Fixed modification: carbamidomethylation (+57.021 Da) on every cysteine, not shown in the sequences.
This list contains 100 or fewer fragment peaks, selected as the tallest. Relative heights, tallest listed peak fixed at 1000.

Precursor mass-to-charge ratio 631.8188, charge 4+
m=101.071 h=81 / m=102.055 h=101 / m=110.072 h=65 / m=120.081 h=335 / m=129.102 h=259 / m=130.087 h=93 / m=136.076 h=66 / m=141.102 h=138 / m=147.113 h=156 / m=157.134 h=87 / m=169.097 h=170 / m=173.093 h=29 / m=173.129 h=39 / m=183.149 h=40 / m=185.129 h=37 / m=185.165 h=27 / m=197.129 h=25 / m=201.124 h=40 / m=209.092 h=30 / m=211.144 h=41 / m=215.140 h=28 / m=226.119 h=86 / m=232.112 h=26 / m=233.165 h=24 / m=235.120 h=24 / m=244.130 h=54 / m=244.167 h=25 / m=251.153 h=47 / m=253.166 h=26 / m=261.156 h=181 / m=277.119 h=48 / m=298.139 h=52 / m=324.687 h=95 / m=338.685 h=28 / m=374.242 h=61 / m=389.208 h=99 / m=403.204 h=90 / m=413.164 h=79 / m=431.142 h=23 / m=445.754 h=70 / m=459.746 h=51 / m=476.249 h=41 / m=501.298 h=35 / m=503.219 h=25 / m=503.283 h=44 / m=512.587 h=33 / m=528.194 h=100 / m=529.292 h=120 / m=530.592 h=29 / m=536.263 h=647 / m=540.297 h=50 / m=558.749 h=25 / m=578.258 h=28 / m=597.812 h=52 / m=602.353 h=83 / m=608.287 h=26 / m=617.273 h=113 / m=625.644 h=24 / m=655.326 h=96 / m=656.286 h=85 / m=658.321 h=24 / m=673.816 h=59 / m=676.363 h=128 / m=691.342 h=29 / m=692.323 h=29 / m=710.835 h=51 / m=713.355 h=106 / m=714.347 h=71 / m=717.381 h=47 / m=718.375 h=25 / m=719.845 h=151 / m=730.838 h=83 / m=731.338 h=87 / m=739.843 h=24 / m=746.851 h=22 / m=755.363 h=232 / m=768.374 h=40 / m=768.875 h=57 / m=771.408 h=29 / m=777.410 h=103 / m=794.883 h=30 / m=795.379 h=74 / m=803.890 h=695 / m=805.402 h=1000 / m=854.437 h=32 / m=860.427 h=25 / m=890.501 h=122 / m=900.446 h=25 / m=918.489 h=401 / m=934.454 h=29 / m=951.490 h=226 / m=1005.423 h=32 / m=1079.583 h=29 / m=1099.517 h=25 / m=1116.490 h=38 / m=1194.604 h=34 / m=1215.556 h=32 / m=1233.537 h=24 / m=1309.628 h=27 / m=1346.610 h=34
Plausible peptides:
1. LRCVFELPAEN[Deamidated]DKPHDVEINK - 99%
Molecular formula: C110H174N30O36S; Calculated monoisotopic mass: 2523.2428 Da; Mass error: +1.3 ppm; Matched intensity: 76%; Protein: Vesicle-associated membrane protein-associated protein B/C (VAPB, O95292); Protein positions: 119-139; Measured neutral mass: 2523.246 Da; Order not shown by the fragments: L1-V4
Peaks accounted for:
m/z 805.40: b6
m/z 803.89: y14^2+
m/z 536.26: y14^3+
m/z 918.49: b7
m/z 120.08: immonium F
m/z 129.10: y1-H2O
m/z 755.36: y13^2+
m/z 951.49: y8
m/z 261.16: y2
m/z 169.10: internal-PA
m/z 147.11: y1
m/z 719.85: y12^2+
m/z 141.10: internal-PA-CO
m/z 676.36: b5
m/z 529.29: b4
m/z 777.41: a6
m/z 102.06: immonium E
m/z 528.19: internal-PAEN[Deamidated]D
m/z 655.33: y11^2+
m/z 130.09: y1-NH3
m/z 403.20: b6^2+
m/z 656.29: internal-PAEN[Deamidated]DK
m/z 602.35: y5
m/z 413.16: internal-PAEN[Deamidated]
m/z 795.38: y14-NH3^2+
m/z 110.07: immonium H
m/z 374.24: y3
m/z 244.13: y2-NH3
m/z 298.14: internal-PAE
m/z 597.81: y10^2+
m/z 459.75: b7^2+
m/z 710.84: y12-H2O^2+
m/z 540.30: y9^2+
m/z 277.12: internal-FE
m/z 717.38: y6
m/z 503.28: y4
m/z 476.25: y8^2+
m/z 211.14: internal-LP
m/z 183.15: internal-LP-CO
m/z 501.30: a4
m/z 1194.60: y10
m/z 854.44: y7
m/z 794.88: y14-H2O^2+
m/z 691.34: internal-PHDVEI
m/z 934.45: y8-NH3
m/z 1079.58: y9
m/z 338.69: b5^2+
m/z 578.26: internal-PHDVE
m/z 1309.63: y11
m/z 253.17: b2-NH3
m/z 860.43: y15^2+
m/z 235.12: internal-PH
m/z 431.14: internal-AEN[Deamidated]D
m/z 746.85: y13-NH3^2+

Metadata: In terms of species, the sample is from Homo sapiens. The sample: method: Q Exactive, LC-MS/MS. The sample was digested using trypsin. Fragmentation = HCD.